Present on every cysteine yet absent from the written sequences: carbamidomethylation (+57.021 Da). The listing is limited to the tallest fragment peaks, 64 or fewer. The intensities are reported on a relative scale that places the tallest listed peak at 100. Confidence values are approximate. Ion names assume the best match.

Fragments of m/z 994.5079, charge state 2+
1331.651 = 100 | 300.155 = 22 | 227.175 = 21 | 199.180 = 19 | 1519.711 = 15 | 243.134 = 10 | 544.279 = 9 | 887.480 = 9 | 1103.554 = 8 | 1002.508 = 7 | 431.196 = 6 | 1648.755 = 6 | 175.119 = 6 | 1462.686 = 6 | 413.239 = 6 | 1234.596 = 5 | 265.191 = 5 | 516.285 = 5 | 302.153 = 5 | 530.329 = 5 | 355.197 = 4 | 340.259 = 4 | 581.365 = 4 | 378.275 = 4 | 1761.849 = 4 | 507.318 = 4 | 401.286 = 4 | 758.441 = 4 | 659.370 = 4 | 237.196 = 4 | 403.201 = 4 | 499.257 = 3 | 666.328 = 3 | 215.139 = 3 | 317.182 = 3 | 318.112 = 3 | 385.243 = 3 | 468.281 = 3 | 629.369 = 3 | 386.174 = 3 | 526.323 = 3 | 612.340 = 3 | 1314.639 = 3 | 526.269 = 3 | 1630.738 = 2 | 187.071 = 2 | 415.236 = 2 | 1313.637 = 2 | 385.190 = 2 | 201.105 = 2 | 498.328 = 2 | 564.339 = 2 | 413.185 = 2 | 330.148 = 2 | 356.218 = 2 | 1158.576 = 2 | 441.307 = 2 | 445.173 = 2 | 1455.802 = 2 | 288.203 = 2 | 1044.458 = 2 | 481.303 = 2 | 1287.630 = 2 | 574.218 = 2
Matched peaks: y1 +R (175.119) | y2 +L (288.203) | y3 +L (401.286) | y4 +E (530.329) | y5 +E (659.370) | y6 +V (758.441) | y7 +E (887.480) | y8 +D (1002.508) | y9 +T (1103.554) | y10 +M (1234.596) | y11 +P (1331.651) | y11++ (666.328) | y12 +M (1462.686) | y13 +G (1519.711) | y14 +E (1648.755) | y15 +L (1761.849) | b2 +LI (227.175) | b3 +L (340.259) | b5 +EG (526.323) | y11-H2O (1313.637) | y14-H2O (1630.738) | a2 (199.180) | a5 (498.328) | internal EG (187.071) | internal LE-CO (215.139) | internal LE (243.134) | internal LEG (300.155) | internal EGM (318.112) | internal PMT (330.148) | internal ILE (356.218) | internal ILEG (413.239) | internal LEGM (431.196) | internal PMTD (445.173) | internal PMTDE (574.218) | y11-H2O M+1 (1314.639)
Proposed peptide: LILEGMPMTDEVEELLR [99%]
Precursor error: +0.3 ppm
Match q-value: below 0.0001
Neutral mass: 1987.001 Da
Stretches of unproven order: none

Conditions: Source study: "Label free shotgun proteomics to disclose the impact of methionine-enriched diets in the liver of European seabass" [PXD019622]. This sample is of Dicentrarchus labrax origin. Conditions of this sample: material: liver; time: 85 days of feeding. Digestion protease: trypsin. For these measurements the instrument was Q Exactive.